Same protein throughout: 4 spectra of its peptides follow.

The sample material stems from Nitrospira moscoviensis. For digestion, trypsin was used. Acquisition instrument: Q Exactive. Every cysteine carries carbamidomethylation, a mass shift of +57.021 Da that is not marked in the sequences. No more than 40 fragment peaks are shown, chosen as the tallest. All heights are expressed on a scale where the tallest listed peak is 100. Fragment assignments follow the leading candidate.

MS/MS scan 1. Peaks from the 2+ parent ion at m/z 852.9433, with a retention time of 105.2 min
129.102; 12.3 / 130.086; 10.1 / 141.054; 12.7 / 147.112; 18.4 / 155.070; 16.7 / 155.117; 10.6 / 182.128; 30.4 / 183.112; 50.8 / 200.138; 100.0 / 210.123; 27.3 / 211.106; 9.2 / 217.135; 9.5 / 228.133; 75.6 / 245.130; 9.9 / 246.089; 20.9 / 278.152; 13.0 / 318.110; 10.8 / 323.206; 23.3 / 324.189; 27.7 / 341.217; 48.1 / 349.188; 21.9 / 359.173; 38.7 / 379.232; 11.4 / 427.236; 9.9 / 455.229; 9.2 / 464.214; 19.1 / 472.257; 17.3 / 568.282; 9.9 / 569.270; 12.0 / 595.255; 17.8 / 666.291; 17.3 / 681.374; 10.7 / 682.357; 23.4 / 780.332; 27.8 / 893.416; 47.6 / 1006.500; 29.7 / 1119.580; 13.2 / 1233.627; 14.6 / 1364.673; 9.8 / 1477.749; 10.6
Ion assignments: 147.112: y1 +K, 278.152: y2 +M, 349.188: y3 +A, 464.214: y4 +D, 595.255: y5 +M, 666.291: y6 +A, 780.332: y7 +N, 893.416: y8 +L, 1006.500: y9 +I, 1119.580: y10 +L, 1233.627: y11 +N, 1364.673: y12 +M, 1477.749: y13 +L, 228.133: b2 +QV, 341.217: b3 +L, 472.257: b4 +M, 129.102: y1-H2O, 130.086: y1-NH3, 210.123: b2-H2O, 211.106: b2-NH3, 323.206: b3-H2O, 324.189: b3-NH3, 455.229: b4-NH3, 568.282: b5-H2O, 569.270: b5-NH3, 681.374: b6-H2O, 682.357: b6-NH3, 200.138: a2, 217.135: LM-CO internal, 245.130: LM internal, 246.089: MN internal, 318.110: AMD internal, 359.173: LMN internal
Best match: QVLMNLILNAMDAMK
Confidence: 0.99

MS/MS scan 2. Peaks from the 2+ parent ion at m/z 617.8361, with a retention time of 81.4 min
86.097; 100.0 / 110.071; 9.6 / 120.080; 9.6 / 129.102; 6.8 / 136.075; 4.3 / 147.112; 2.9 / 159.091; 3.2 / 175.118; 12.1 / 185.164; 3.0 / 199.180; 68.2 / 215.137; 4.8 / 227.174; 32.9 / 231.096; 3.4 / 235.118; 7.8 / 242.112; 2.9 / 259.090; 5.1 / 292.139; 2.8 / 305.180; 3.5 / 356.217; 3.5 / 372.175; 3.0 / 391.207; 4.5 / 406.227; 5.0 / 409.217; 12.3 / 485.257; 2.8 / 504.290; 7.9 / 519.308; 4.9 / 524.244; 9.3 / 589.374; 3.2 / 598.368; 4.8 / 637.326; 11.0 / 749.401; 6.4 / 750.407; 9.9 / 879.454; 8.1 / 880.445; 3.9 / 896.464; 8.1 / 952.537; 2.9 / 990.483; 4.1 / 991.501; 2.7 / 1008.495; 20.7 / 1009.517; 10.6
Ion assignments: 175.118: y1 +R, 409.217: y3 +YA, 524.244: y4 +D, 637.326: y5 +L, 750.407: y6 +I, 879.454: y7 +E, 1008.495: y8 +E, 227.174: b2 +LI, 356.217: b3 +E, 485.257: b4 +E, 391.207: y3-H2O, 990.483: y8-H2O, 199.180: a2, 231.096: EE-CO internal, 259.090: EE internal, 372.175: IEE internal, 86.097: immonium L/I, 136.075: immonium Y
Best match: LIEEILDYAR
Confidence: 0.99

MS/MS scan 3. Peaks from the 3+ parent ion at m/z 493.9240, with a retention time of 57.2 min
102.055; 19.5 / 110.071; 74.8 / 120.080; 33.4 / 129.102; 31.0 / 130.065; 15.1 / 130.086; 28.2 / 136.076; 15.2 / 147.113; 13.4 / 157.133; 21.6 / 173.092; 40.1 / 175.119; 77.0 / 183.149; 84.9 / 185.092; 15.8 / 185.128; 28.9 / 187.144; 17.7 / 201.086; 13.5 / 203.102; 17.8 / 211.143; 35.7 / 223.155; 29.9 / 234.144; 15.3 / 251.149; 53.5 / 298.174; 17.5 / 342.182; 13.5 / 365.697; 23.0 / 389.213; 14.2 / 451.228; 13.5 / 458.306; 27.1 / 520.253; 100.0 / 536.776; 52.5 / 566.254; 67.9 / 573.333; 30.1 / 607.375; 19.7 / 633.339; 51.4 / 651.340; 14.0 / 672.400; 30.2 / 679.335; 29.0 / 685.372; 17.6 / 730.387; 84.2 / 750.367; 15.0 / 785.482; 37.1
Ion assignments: 175.119: y1 +R, 389.213: y3 +VD, 520.253: y4 +M, 633.339: y5 +I, 730.387: y6 +P, 365.697: y6²⁺, 251.149: b2 +HL, 451.228: b4 +AE, 566.254: b5 +D, 679.335: b6 +L, 750.367: b7 +A, 223.155: a2, 651.340: a6, 157.133: LA-CO internal, 173.092: AE-CO internal, 183.149: PI-CO internal, 185.128: LA internal, 201.086: AE internal, 211.143: PI internal, 342.182: PIM internal, 102.055: immonium E, 110.071: immonium H
Best match: HLAEDLAPIMVDR
Confidence: 0.99

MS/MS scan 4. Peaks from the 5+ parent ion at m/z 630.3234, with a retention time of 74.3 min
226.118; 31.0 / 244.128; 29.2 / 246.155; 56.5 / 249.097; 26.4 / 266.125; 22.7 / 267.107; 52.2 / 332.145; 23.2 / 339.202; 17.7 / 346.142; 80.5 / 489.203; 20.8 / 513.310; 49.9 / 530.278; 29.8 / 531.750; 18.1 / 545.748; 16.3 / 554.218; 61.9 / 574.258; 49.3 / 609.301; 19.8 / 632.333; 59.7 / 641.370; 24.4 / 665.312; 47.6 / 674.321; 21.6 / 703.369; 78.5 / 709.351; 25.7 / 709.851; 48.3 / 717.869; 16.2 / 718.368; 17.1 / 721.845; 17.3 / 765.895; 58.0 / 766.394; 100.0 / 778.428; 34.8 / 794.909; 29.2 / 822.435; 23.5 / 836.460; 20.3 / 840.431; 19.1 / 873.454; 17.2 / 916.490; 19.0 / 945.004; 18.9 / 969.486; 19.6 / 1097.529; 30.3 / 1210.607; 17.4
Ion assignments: 246.155: y2 +AR, 632.333: y6, 703.369: y7 +A, 840.431: y8 +H, 1097.529: y10 +QE, 1210.607: y11 +I, 794.909: y14²⁺ +HQI, 530.278: y14³⁺, 267.107: b2 +HE, 554.218: b5 +SAE, 346.142: b6²⁺ +H, 489.203: b10²⁺, 545.748: b11²⁺ +L, 574.258: b12²⁺ +G, 674.321: b14²⁺ +LS, 717.869: y13-NH3²⁺, 249.097: b2-H2O, 665.312: b14-H2O²⁺, 721.845: b15-H2O²⁺, 266.125: HQ internal, 718.368: y13-NH3²⁺ 13C
Best match: HESAEHAGTGLGLSIVHQIIQEHAGTVEAR
Confidence: 0.99

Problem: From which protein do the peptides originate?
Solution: histidine kinase (NITMOv2_1387, A0A0K2GAB1).

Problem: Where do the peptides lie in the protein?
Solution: LIEEILDYAR (538-547), HLAEDLAPIMVDR (583-595), QVLMNLILNAMDAMK (600-614), HESAEHAGTGLGLSIVHQIIQEHAGTVEAR (664-693).

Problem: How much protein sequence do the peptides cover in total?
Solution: A total of 68 of 747 residues (9%).